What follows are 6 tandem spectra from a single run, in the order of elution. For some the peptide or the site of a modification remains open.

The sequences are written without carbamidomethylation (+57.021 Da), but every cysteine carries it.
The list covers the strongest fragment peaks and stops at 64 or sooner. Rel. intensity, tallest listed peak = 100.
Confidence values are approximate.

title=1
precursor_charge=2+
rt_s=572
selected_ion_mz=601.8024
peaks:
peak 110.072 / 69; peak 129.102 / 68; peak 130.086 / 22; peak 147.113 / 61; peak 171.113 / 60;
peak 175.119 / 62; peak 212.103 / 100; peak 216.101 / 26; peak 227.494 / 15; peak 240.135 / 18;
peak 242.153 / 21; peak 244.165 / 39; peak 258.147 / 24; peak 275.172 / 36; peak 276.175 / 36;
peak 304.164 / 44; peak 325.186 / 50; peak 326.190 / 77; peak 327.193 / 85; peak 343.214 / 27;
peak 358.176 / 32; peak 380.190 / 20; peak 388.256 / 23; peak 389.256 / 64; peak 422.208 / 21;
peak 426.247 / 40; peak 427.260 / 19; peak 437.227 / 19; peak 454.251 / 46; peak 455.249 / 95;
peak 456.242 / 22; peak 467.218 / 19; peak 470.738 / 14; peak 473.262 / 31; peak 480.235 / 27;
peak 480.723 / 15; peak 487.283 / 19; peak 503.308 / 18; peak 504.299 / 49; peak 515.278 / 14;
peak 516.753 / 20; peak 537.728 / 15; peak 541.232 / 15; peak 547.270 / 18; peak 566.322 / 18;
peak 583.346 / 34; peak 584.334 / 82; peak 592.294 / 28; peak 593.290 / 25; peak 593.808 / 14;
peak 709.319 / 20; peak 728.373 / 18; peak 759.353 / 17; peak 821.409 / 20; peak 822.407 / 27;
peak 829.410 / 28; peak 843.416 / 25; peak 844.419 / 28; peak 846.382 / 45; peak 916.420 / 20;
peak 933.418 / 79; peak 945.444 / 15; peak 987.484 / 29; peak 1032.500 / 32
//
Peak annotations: 175.119: y1 +R, 759.353: y6, 846.382: y7 +S, 933.418: y8 +S, 467.218: y8++, 1032.500: y9 +V, 516.753: y9++, 171.113: b2 +VA, 593.290: precursor-NH3++, 110.072: imm(H)
Leading candidate: VAVSSCSSHIR [0.75]; or something else [0.25]

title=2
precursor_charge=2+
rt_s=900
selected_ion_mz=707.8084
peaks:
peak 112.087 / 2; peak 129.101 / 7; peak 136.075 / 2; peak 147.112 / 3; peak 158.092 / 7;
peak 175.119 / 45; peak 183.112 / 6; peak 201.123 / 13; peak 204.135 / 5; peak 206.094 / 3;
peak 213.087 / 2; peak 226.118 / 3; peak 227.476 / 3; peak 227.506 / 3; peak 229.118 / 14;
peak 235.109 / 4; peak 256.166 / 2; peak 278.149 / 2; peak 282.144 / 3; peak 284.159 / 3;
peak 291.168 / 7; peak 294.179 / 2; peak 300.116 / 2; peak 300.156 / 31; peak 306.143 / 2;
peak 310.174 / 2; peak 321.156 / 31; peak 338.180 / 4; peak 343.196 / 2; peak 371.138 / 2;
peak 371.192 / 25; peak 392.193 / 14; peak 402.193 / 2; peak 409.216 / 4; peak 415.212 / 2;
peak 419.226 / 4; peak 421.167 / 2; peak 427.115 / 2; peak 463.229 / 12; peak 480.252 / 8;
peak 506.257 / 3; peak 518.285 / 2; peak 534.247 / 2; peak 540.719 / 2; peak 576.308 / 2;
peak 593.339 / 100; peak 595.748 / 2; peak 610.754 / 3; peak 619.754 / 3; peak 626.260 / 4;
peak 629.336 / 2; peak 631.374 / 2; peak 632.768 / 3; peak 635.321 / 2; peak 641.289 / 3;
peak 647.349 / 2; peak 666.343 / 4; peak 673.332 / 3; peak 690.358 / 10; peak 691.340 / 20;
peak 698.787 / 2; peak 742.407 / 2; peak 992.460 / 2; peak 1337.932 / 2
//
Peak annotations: no assignments
Leading candidate: unassigned

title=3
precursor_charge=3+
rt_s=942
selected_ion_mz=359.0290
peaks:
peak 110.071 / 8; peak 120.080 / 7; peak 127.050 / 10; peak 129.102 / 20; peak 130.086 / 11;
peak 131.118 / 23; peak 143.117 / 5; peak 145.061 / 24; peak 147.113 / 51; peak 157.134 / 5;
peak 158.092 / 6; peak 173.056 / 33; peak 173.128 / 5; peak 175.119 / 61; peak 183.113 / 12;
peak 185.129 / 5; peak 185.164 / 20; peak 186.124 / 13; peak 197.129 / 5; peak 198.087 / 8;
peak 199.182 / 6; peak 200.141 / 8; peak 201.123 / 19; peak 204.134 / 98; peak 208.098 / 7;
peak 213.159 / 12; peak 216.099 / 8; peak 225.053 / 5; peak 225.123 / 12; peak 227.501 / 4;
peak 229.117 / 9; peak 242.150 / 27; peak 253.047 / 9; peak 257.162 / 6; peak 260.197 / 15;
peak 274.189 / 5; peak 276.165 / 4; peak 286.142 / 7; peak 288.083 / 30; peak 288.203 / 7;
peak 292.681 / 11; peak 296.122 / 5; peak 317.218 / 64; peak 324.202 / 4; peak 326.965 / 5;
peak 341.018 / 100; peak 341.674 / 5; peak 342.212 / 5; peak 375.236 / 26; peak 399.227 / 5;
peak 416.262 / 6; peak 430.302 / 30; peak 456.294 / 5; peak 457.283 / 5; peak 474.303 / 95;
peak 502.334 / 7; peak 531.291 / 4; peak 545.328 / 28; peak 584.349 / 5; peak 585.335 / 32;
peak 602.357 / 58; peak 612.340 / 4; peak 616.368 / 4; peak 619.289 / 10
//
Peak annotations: no assignments
Leading candidate: no confident match

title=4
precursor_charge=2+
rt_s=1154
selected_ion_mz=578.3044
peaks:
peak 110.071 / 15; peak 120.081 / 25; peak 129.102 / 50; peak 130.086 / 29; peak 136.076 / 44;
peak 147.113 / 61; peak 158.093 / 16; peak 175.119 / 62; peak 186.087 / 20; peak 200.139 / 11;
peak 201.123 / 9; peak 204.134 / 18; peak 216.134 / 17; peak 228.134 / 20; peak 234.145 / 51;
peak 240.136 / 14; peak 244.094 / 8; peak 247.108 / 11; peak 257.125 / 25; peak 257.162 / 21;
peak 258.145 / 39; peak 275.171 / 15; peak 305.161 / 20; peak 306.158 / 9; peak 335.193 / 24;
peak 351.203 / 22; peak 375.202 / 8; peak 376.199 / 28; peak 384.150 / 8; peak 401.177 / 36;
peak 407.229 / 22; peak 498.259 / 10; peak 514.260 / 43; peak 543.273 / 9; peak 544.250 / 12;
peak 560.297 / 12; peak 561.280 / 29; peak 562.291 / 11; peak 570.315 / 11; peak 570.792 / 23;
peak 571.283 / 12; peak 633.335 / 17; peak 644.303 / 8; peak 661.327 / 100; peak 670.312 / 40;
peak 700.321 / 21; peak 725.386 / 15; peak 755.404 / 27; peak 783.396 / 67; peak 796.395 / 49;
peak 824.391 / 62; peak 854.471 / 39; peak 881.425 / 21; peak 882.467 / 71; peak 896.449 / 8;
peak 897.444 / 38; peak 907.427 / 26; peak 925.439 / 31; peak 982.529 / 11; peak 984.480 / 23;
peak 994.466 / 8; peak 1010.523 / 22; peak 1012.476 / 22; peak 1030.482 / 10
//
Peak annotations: no assignments
Leading candidate: unidentified

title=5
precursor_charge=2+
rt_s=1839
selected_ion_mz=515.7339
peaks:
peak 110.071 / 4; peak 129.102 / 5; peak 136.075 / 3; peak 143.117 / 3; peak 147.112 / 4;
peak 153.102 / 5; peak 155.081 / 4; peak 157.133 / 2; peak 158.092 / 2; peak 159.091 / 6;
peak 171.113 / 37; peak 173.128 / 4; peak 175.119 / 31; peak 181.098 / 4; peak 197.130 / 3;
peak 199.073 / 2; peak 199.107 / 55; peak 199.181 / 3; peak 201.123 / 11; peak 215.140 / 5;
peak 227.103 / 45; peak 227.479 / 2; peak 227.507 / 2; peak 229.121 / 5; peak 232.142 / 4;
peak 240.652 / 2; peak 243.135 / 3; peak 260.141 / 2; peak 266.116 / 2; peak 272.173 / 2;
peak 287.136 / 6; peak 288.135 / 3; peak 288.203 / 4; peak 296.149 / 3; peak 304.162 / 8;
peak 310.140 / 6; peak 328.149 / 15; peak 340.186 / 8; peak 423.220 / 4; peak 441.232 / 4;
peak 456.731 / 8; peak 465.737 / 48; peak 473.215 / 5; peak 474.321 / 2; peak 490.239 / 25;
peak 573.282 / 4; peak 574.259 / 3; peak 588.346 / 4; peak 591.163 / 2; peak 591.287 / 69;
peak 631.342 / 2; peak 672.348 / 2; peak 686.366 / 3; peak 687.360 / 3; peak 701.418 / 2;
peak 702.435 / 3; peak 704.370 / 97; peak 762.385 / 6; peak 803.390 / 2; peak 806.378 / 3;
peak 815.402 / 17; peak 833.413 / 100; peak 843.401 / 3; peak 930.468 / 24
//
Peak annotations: no assignments
Leading candidate: unidentified
A peptide near this m/z would explain some peaks: TPELTWER (2+, m/z 516.26): 175.119: y1, 199.107: b2, 304.162: y2, 328.149: b3, 441.232: b4, 490.239: y3, 591.287: y4, 704.370: y5, 833.413: y6, 930.468: y7

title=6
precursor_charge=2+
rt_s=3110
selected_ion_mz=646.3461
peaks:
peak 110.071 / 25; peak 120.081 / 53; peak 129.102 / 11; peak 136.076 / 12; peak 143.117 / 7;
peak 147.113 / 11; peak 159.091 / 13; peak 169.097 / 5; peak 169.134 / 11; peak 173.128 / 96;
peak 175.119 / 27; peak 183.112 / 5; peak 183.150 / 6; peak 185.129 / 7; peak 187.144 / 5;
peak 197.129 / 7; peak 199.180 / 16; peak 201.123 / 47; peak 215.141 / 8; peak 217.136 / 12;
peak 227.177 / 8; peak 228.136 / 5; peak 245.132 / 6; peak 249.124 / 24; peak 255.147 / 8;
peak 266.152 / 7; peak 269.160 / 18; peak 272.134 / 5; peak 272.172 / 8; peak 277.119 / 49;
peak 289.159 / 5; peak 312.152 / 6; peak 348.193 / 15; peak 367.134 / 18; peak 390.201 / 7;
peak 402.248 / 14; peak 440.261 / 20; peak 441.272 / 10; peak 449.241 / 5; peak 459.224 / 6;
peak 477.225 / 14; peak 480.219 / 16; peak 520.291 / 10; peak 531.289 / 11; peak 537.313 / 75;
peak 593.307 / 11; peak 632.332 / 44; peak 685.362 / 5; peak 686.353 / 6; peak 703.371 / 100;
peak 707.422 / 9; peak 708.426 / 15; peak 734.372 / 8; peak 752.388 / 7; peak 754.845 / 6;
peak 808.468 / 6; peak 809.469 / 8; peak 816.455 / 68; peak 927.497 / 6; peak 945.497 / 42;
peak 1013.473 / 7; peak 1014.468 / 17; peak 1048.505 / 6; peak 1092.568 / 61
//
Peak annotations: no assignments
Leading candidate: not identified

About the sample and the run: Taxonomy: Bos taurus. Sample details: strain: Holstein; material: rumen epithelium. The peptides come from proteins digested with trypsin. The mass spectrometer used was Q Exactive HF, with HCD as the fragmentation method.